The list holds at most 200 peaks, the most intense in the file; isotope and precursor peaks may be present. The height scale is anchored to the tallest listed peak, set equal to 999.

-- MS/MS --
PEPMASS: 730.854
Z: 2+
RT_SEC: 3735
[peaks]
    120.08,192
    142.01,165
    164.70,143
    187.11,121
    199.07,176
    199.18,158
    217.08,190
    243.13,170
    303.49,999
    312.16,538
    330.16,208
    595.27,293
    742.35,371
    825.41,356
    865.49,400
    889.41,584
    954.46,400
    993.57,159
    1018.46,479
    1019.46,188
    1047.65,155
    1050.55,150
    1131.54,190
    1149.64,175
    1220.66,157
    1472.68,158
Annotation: 595.27 [y5] | 889.41 [y7] | 1131.54 [y9] | 217.08 [b2] | 330.16 [b3] | 825.41 [y7-CH4SO] | 954.46 [y8-CH4SO] | 199.07 [b2-H2O] | 312.16 [b3-H2O] | 243.13 [int LE] | 120.08 [imm. F]
Proposed sequence: ESLLEFFATEM(ox)K
Estimated confidence: near certain
Other candidates: none close
PTMs: oxidation on M11
Chemical formula: C66H101N13O22S
Explained intensity: 45%
Bonds covered: 4 of 11
Protein match: Isoleucine--tRNA ligase, cytoplasmic (IleRS, Q8MSW0)
Location: 717-728
Protein's organism: Drosophila melanogaster
Measured neutral mass: 1459.693 Da
Residues the ladder does not order: E1-S2, L4-E5, A8-K12

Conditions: The sample material stems from Drosophila melanogaster. Experimental condition: material: cultured cells; medium: Schneider's Drosophila medium; time: 48 h. The digestion used trypsin. Instrument: Q Exactive HF (fragmentation by HCD).